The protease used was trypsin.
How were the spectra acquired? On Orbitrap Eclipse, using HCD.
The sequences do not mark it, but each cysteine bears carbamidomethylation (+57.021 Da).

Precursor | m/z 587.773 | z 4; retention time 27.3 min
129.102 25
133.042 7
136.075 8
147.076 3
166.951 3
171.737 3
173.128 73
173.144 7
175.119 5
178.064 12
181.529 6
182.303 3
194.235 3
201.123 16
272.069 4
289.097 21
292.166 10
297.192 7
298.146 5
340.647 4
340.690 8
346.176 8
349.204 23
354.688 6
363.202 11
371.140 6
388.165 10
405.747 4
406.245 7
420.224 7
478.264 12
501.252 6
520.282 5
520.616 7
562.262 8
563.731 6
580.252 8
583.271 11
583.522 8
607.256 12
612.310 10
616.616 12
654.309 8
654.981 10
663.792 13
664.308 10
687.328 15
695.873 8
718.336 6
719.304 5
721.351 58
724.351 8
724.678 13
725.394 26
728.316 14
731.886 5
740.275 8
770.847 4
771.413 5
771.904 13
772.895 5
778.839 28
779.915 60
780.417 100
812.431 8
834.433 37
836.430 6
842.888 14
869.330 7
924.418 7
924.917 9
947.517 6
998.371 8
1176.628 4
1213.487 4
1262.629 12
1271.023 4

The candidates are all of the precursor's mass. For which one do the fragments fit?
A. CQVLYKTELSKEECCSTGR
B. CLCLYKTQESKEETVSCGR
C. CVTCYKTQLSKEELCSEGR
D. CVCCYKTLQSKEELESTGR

Answer: A, CQVLYKTELSKEECCSTGR.

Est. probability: 0.99
Peak assignments: y_1 175.119 | y_4 420.224 | y_5 580.252 | y_6 740.275 | y_7 869.330 | y_8 998.371 | y_9^2 563.731 | y_10 1213.487 | y_10^2 607.256 | y_11^2 663.792 | y_12^2 728.316 | y_13^2 778.839 | y_14^2 842.888 | y_14^3 562.262 | y_15^2 924.418 | y_15^3 616.616 | y_16^3 654.309 | y_17^3 687.328 | b_2 289.097 | b_3 388.165 | b_4 501.252 | b_5 664.308 | y_12-18^2 719.304 | b_2-17 272.069 | b_3-17 371.140 | a_1 133.042 | prec-18^4 583.271 | prec-17^4 583.522 | imm(Y) 136.075 | y_15^2 iso1 924.917